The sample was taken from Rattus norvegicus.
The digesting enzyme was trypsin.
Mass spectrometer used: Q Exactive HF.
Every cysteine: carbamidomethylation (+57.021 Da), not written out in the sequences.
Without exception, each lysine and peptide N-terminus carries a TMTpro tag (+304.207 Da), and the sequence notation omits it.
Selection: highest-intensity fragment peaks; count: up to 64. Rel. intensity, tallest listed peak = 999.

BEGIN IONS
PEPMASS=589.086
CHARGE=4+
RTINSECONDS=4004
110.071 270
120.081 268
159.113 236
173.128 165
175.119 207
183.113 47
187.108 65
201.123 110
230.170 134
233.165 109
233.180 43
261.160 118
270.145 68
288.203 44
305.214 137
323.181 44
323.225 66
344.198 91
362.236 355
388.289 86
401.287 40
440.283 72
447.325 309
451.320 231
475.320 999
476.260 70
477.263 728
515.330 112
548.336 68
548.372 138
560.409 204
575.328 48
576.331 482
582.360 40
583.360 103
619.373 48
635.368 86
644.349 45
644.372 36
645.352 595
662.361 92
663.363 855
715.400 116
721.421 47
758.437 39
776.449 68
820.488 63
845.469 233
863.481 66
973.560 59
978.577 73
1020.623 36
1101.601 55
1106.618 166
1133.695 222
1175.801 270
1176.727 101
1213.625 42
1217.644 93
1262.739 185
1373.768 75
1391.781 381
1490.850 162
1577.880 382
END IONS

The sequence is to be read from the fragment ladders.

The precursor sits at m/z 589.086 with charge 4+, so the neutral mass is 2352.315 Da.

The y series is read from the C-terminus and starts from water plus a proton (19.018):
y1 175.119: +156.101 = R
y2 288.203: +113.084 = L/I
y3 401.287: +113.084 = L/I
y4 515.330: +114.043 = N
y5 644.372: +129.042 = E
y7 1133.695: +489.323 = a gap that could be G + K(+304.21)
y8 1262.739: +129.044 = E
y9 1391.781: +129.042 = E
y10 1490.850: +99.069 = V
y11 1577.880: +87.030 = S
Final y -> MH+: 775.44 = residues not identified by this step

b series from the N-terminal end, starting value H+ (1.007):
b1 362.236: +361.229 = G with the terminal +304.21
b2 477.263: +115.027 = D
b3 576.331: +99.068 = V
b4 663.363: +87.032 = S
b5 776.449: +113.086 = L/I
b6 863.481: +87.032 = S

Sequence with mass gaps: GDVSLSVEE<489.323>ENLLR. L = Leu or Ile.

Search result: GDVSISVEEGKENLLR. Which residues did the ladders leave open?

GK[+304.2071] accounts for the 489.323 gap (calc. 489.324).
The peptide's calculated mass is 2352.315 Da.

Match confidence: 99%
Ion assignments:
- 663.36: b4
- 477.26: b2
- 645.35: b4-H2O
- 576.33: b3
- 1577.88: y11
- 1391.78: y9
- 362.24: b1
- 159.11: int. VS-CO
- 845.47: b6-H2O
- 1133.70: y7
- 175.12: y1
- 1262.74: y8
- 173.13: int. SI-CO
- 1490.85: y10
- 305.21: whole tag
- 515.33: y4
- 201.12: int. SI
- 635.37: a4
- 1373.77: y9-H2O
- 776.45: b5
- 548.34: a3
- 863.48: b6
- 187.11: int. VS
- 619.37: int. EGK
- 183.11: int. SI-H2O
- 288.20: y2
- 401.29: y3
- 758.44: b5-H2O
- 644.37: y5